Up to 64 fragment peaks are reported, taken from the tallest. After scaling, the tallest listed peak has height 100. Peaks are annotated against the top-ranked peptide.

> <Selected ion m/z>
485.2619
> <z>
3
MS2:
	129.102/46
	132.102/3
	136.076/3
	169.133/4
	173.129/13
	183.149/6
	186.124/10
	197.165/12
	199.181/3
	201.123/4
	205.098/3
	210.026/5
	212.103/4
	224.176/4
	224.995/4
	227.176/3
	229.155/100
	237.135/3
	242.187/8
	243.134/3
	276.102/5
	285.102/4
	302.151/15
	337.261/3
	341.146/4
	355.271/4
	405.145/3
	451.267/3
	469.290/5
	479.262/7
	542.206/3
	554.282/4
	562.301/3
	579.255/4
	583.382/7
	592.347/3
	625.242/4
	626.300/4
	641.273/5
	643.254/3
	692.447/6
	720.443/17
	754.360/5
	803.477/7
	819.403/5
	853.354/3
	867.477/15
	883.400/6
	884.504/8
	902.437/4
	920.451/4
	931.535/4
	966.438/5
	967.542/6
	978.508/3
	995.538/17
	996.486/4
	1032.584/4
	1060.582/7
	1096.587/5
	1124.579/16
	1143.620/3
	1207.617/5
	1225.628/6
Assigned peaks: 132.102 [y1], 169.133 [b3-18(2+)], 199.181 [LL-28 internal], 224.176 [b2-18], 227.176 [LL internal], 229.155 [y2], 237.135 [VH internal], 242.187 [b2], 243.134 [LE internal], 276.102 [M[Oxidation]Q internal], 285.102 [HM[Oxidation] internal], 337.261 [b3-18], 355.271 [b3], 405.145 [M[Oxidation]QE internal], 479.262 [prec-18(3+)], 542.206 [HM[Oxidation]QE internal], 554.282 [b9-17(2+)], 583.382 [b5], 692.447 [a6], 720.443 [b6], 803.477 [b7-64], 867.477 [b7], 931.535 [b8-64], 967.542 [a8], 978.508 [b8-17], 995.538 [b8], 1060.582 [b9-64], 1096.587 [a9], 1124.579 [b9], 1207.617 [b10-18], 1225.628 [b10]
Proposed peptides:
* KLLEVHM[Oxidation]QETPL | 99%
Calculated monoisotopic mass: 1452.7647 Da | Precursor mass error: -0.5 ppm | Intensity explained: 57% | Bonds covered: 9 of 11 | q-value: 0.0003 | From protein: Probable mitochondrial import inner membrane translocase subunit tin-44 (tin-44, O02161) | Protein's organism: Caenorhabditis elegans | Neutral mass: 1452.764 Da | Order not fixed by the main ion series: K1-L2, E4-V5

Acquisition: Derived from Caenorhabditis elegans. Sample details: strain: syp-4::ha(ie29); gfp::cosa-1(meIs8); genotype: HA-tagged SYP-4, GFP-tagged COSA-1; material: meiotic nuclei from germline; time: young adult (48 hours after L1); medium: peptone-enriched nematode growth medium with E. coli OP50; treatment: bait: anti-HA antibody (SYP-4::HA); extract: anti-HA immunoprecipitation, in-gel digestion. Proteins were subjected to digestion with chymotrypsin.